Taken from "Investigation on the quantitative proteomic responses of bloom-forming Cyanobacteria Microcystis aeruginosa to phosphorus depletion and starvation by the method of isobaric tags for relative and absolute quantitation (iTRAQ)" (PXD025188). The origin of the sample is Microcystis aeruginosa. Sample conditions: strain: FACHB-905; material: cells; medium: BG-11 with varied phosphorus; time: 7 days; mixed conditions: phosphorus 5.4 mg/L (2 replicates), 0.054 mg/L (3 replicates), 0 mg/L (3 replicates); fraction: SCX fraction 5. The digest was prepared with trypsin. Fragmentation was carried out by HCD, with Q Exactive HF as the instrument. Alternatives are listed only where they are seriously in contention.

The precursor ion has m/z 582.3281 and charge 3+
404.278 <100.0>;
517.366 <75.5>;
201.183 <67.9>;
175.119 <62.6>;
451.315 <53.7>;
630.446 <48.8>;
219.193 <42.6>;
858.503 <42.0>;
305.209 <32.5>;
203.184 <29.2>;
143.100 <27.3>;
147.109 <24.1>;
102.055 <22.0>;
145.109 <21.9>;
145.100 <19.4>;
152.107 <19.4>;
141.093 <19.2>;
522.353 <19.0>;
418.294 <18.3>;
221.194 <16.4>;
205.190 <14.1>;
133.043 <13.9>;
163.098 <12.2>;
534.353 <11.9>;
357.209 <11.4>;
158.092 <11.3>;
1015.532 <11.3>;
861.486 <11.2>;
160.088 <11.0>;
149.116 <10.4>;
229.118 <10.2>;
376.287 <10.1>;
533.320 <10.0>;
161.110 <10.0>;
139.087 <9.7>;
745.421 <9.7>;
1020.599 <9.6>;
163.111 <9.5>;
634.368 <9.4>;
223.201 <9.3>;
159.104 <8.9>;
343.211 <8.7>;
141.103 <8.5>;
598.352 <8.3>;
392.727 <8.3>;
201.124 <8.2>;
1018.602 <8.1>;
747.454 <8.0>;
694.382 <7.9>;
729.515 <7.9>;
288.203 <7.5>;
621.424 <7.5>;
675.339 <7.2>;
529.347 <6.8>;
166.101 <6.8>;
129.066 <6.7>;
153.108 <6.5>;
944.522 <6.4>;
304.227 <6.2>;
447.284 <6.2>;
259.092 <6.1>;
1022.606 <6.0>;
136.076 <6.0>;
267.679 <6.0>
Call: (itraq8)-VIIVEEC(cam)M(ox)K(itraq8)
ID confidence: 0.99
PTMs: an iTRAQ 8-plex tag on the N-terminus, carbamidomethylation on C7, oxidation on M8 and an iTRAQ 8-plex tag on K9
Chemical formula: C62[13C]14H133N17[15N]2O22S2
Theoretical neutral mass: 1743.9724 Da
Share of listed intensity explained: 34%
Backbone bonds with an ion: 6 of 8
Source protein: Pyruvate dehydrogenase E1 component beta subunit (acoB, B0JP73)
Location: 256-264
Species: Microcystis aeruginosa
Ion assignments:
m/z 404.28: b1
m/z 517.37: b2
m/z 451.32: y1
m/z 630.45: b3
m/z 305.21: intact tag
m/z 102.06: imm(E)
m/z 133.04: imm(C(cam))
m/z 534.35: y2-64
m/z 376.29: a1
m/z 598.35: y2
m/z 694.38: y3-64
m/z 729.52: b4